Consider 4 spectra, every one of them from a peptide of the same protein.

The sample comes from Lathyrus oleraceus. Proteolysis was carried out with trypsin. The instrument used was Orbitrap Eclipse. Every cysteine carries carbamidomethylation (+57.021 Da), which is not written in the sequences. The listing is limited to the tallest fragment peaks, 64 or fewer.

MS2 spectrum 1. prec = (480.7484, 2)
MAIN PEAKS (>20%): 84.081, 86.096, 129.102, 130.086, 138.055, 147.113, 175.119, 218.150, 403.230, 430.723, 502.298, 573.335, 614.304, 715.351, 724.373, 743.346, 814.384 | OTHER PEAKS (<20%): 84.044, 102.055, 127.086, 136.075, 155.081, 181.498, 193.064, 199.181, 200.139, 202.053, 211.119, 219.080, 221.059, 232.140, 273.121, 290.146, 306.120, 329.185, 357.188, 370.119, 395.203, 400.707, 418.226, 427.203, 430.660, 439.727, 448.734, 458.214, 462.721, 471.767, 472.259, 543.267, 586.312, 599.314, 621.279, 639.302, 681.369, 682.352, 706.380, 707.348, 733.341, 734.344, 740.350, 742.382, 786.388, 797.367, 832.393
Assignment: AREWAEAK - 99%
Fragment assignments: imm(E-H2O) = 84.04, imm(K-NH3) = 84.08, imm(E) = 102.06, y(1)-H2O = 129.10, y(1)-NH3 = 130.09, y(1) = 147.11, y(2)-H2O = 200.14, b(2)-NH3 = 211.12, y(2) = 218.15, y(3)-H2O = 329.19, b(3) = 357.19, y(4) = 418.23, b(4) = 543.27, a(5) = 586.31, b(5) = 614.30, a(6) = 715.35, b(6) = 743.35, a(7) = 786.39, b(7) = 814.38

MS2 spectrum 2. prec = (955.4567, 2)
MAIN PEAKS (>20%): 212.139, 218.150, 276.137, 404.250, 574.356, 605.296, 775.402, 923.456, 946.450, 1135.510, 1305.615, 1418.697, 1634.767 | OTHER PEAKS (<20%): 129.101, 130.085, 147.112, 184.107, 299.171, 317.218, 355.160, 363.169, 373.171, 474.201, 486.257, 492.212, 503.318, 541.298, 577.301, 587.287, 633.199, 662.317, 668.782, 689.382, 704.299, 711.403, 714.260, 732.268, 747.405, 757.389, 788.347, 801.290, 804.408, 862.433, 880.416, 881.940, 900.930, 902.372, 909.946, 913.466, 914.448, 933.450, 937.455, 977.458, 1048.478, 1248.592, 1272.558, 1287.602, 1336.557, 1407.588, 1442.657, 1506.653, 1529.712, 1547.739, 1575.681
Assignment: M[+15.9949]KSELGLSDEDDAVSVAK - 99%
Fragment assignments: y(1)-H2O = 129.10, y(1)-NH3 = 130.09, y(1) = 147.11, b(2)-CH4SO = 212.14, y(2) = 218.15, b(2) = 276.14, b(3)-CH4SO = 299.17, y(3) = 317.22, b(3) = 363.17, GLSD internal = 373.17, y(4) = 404.25, b(4)-H2O = 474.20, b(4) = 492.21, y(5) = 503.32, b(5)-CH4SO = 541.30, y(6) = 574.36, a(5) = 577.30, b(5)-H2O = 587.29, b(5) = 605.30, b(6) = 662.32, b(12)²⁺ = 668.78, y(7) = 689.38, b(13)²⁺ = 704.30, b(7)-CH4SO = 711.40, a(7) = 747.41, b(7)-H2O = 757.39, b(7) = 775.40, b(15)-H2O²⁺ = 788.35, y(8) = 804.41, b(8) = 862.43, y(17)²⁺ = 881.94, b(9)-CH4SO = 913.47, p-CH4SO²⁺ = 923.46, y(9) = 933.45, p-H2O²⁺ = 946.45, b(9) = 977.46, y(10) = 1048.48, y(11) = 1135.51, y(12) = 1248.59, b(12)-CH4SO = 1272.56, y(13)-H2O = 1287.60, y(13) = 1305.62, b(12) = 1336.56, b(13) = 1407.59, y(14) = 1418.70, b(14)-CH4SO = 1442.66, b(14) = 1506.65, y(15) = 1547.74, b(15)-H2O = 1575.68, y(16) = 1634.77

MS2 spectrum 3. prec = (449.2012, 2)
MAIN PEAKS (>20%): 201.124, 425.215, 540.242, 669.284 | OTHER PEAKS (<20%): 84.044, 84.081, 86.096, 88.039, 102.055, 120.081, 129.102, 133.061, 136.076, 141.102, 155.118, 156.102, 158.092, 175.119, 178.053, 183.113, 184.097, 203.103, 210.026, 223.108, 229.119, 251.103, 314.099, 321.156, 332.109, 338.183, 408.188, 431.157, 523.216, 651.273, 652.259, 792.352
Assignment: DIEDSYR - 99%
Fragment assignments: imm(E-H2O) = 84.04, imm(L/I) = 86.10, a(1) = 88.04, imm(E) = 102.06, imm(Y) = 136.08, y(1)-NH3 = 158.09, y(1) = 175.12, a(2) = 201.12, SY-CO internal = 223.11, b(2) = 229.12, SY internal = 251.10, EDS-H2O internal = 314.10, y(2)-NH3 = 321.16, EDS internal = 332.11, y(2) = 338.18, y(3)-NH3 = 408.19, y(3) = 425.22, y(4)-NH3 = 523.22, y(4) = 540.24, y(5)-H2O = 651.27, y(5)-NH3 = 652.26, y(5) = 669.28

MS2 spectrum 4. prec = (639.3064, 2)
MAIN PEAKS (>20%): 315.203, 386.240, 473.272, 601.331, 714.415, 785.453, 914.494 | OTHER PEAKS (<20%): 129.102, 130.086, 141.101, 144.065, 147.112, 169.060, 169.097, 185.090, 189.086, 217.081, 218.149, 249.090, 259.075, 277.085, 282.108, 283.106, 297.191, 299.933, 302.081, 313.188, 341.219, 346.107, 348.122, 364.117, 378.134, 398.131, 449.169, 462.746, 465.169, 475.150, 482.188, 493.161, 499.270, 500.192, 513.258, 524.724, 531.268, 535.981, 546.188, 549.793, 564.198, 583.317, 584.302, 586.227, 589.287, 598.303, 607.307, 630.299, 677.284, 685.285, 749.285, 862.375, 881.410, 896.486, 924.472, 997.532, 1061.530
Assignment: DTM[+15.9949]EALQSAPAK - 99%
Fragment assignments: y(1)-H2O = 129.10, y(1)-NH3 = 130.09, AP-CO internal = 141.10, y(1) = 147.11, AP internal = 169.10, a(2) = 189.09, b(2) = 217.08, y(2) = 218.15, TM[+15.9949] internal = 249.09, M[+15.9949]E-H2O internal = 259.08, M[+15.9949]E internal = 277.09, y(3)-H2O = 297.19, ALQ internal = 313.19, y(3) = 315.20, b(3)-H2O = 346.11, M[+15.9949]EA internal = 348.12, b(3) = 364.12, TM[+15.9949]E internal = 378.13, y(4) = 386.24, TM[+15.9949]EA internal = 449.17, a(4) = 465.17, y(5) = 473.27, b(4)-H2O = 475.15, b(4) = 493.16, y(10)-CH4SO²⁺ = 499.27, y(10)²⁺ = 531.27, b(5)-H2O = 546.19, b(5) = 564.20, y(6)-H2O = 583.32, y(6)-NH3 = 584.30, y(6) = 601.33, p-CH4SO²⁺ = 607.31, p-H2O²⁺ = 630.30, b(6) = 677.28, y(7) = 714.42, y(8) = 785.45, y(9)-H2O = 896.49, y(9) = 914.49, y(10)-CH4SO = 997.53, y(10) = 1061.53

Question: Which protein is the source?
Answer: Protein TIC 100 (KIW84_057159, A0A9D4X3G5, Pisum sativum).

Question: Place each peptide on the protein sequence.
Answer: DTMEALQSAPAK (69-80), DIEDSYR (285-291), AREWAEAK (568-575), MKSELGLSDEDDAVSVAK (619-636).

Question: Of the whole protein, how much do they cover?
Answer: The protein has 829 residues and they cover 45 of them (5%).